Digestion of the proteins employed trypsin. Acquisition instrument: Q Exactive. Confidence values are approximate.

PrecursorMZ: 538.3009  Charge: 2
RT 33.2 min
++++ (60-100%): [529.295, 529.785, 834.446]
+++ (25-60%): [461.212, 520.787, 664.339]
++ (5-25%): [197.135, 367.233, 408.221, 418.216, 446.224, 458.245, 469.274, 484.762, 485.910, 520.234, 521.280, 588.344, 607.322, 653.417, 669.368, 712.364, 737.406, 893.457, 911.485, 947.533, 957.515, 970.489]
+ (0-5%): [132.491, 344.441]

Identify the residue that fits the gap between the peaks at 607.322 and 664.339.
Difference 57.017, in line with glycine (G) (residue mass 57.021).

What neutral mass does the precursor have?
M = (m/z − 1.00728) × 2 = 1074.587 Da.

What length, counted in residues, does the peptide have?
11 residues.

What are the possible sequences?
#1 QLGIGAQFGGK 98%

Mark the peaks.
- y4, 408.22
- y6, 607.32
- y7, 664.34
- y9, 834.45
- y10, 947.53
- b5, 469.27
- b10-H2O, 911.49
- prec-H2O++, 529.30
- prec-NH3++, 529.79

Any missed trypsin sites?
None.

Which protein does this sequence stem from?
fumarate hydratase (CHLRE_06g254400v5, A8HYA9), residues 331 to 341.

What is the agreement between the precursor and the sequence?
Theoretical m/z = 538.2984, thus error = +4.7 ppm.

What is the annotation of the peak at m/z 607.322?
The ion y6 gives the peak at m/z 607.322; it corresponds to the last 6 residues (AQFGGK), charge 1+.